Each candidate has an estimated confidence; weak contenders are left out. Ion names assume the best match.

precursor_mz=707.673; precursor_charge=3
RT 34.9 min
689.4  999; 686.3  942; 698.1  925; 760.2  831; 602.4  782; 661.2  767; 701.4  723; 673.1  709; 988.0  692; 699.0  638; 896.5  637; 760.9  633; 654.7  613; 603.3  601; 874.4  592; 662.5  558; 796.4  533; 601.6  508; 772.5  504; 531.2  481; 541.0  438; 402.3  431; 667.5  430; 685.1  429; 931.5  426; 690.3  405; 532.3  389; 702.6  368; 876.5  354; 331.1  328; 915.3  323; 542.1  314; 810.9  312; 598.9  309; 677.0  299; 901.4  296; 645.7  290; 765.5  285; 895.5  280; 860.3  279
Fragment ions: y3+ +ALK (331.1), y4+ +A (402.3), y5+ +E (531.2), y6+ +A (602.4), y7+ +V (701.4), y8+ +A (772.5), y9+ +E (901.4), y17++ (874.4), b6+ (661.2), b14++ (760.2), b16++ +AE (860.3), b18++ +AA (931.5), b19++ +L (988.0), y7+ 13C (702.6)
Peptide call: NC[Carbamidomethyl]VDATTLETDEAVAEAALK
P(correct): 90%
PTMs: carbamidomethylation on C2; Matched intensity: 36%; Backbone bonds with an ion: 11 of 19; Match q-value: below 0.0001

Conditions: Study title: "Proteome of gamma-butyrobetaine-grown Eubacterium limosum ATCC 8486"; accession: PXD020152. The biological source of the sample is Eubacterium limosum. Recorded for this sample: strain: ATCC 8486; genome: CP019962.1; material: cells; treatment: gamma-butyrobetaine as growth substrate; dose: 50 mM; medium: defined anaerobic low salt medium. Enzyme used for proteolysis: trypsin. Note that the instrument was Orbitrap Fusion. The fragment scans are low resolution (about ±0.5 m/z).